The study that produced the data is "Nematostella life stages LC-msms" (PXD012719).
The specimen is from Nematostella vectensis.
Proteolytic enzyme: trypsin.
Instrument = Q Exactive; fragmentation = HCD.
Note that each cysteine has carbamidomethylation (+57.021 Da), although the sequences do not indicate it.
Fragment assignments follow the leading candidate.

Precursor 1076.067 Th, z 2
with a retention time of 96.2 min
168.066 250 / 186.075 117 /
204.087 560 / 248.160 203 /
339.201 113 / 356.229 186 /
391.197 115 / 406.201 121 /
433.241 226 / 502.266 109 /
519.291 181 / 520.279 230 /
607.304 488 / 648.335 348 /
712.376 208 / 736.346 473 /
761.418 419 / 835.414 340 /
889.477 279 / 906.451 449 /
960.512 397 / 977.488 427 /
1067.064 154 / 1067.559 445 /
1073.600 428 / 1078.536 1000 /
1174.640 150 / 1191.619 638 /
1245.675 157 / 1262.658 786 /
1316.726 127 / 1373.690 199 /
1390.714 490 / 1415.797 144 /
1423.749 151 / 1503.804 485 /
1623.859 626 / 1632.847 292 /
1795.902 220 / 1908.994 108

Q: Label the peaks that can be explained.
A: 248.160 y(2) +TK, 433.241 y(4) +GQ, 607.304 y(6) +SS, 736.346 y(7) +E, 835.414 y(8) +V, 906.451 y(9) +A, 977.488 y(10) +A, 1078.536 y(11) +T, 1191.619 y(12) +I, 1262.658 y(13) +A, 1390.714 y(14) +Q, 1503.804 y(15) +L, 1632.847 y(16) +E, 1795.902 y(17) +Y, 1908.994 y(18) +L, 356.229 b(3) +KNL, 519.291 b(4) +Y, 648.335 b(5) +E, 761.418 b(6) +L, 889.477 b(7) +Q, 960.512 b(8) +A, 1073.600 b(9) +I, 1174.640 b(10) +T, 1245.675 b(11) +A, 1316.726 b(12) +A, 1415.797 b(13) +V, 1373.690 y(14)-NH3, 339.201 b(3)-NH3, 502.266 b(4)-NH3, 1067.064 parent-H2O²⁺, 1067.559 parent-NH3²⁺, 391.197 int. NLY

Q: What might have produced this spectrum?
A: KNLYELQAITAAVESSGQTK
Confidence: confident

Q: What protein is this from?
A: Major vault protein (NEMVEDRAFT_v1g238247, A7RH80), residues 772 to 791.

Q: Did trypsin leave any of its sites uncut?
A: 1 (after K1).

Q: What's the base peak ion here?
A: m/z 1078.536, ion y(11), the last 11 residues (TAAVESSGQTK), charge 1+.

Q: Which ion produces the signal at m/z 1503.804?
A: m/z 1503.804 represents y(15), namely the last 15 residues (LQAITAAVESSGQTK), charge 1+.